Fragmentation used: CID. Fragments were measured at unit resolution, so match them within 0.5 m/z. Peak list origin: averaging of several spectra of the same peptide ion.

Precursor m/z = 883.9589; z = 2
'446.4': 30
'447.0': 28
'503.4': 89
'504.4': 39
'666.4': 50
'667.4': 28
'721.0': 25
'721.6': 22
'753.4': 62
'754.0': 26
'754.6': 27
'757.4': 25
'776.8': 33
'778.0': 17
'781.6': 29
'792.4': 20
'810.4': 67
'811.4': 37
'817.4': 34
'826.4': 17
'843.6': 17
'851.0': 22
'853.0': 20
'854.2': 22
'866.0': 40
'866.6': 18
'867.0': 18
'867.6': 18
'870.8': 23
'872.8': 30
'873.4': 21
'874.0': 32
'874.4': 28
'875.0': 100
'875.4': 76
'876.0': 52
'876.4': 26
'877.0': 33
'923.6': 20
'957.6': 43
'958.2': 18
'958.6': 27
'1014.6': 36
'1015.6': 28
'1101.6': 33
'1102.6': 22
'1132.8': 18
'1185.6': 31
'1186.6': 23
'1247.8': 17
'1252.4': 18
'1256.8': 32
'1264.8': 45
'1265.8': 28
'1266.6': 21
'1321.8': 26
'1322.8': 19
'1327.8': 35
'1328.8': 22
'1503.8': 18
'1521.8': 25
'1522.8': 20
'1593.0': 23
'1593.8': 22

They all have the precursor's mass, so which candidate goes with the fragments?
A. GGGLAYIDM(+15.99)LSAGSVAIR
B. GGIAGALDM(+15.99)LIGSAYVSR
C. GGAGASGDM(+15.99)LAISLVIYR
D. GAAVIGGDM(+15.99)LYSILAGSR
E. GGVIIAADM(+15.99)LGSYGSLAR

E: GGVIIAADM(+15.99)LGSYGSLAR.

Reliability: 99%
Peak labels: 875.0 = precursor-H2O^2 | 503.4 = y5 | 810.4 = y8 | 753.4 = y7 | 666.4 = y6 | 1264.8 = b13 | 957.6 = b10 | 504.4 = y5 iso1 | 811.4 = y8 iso1 | 1014.6 = b11 | 1327.8 = y13 | 1101.6 = b12 | 1256.8 = y12 | 1185.6 = y11 | 446.4 = y4 | 1015.6 = b11 iso1 | 667.4 = y6 iso1 | 1265.8 = b13 iso1 | 1321.8 = b14 | 1521.8 = b16 | 721.0 = y14^2 | 1186.6 = y11 iso1 | 1593.0 = b17 | 1102.6 = b12 iso1 | 1328.8 = y13 iso1 | 1593.8 = b17 iso1 | 923.6 = y9 | 1522.8 = b16 iso1 | 792.4 = y8-H2O | 1322.8 = b14 iso1 | 1503.8 = b16-H2O | 826.4 = b9-H2O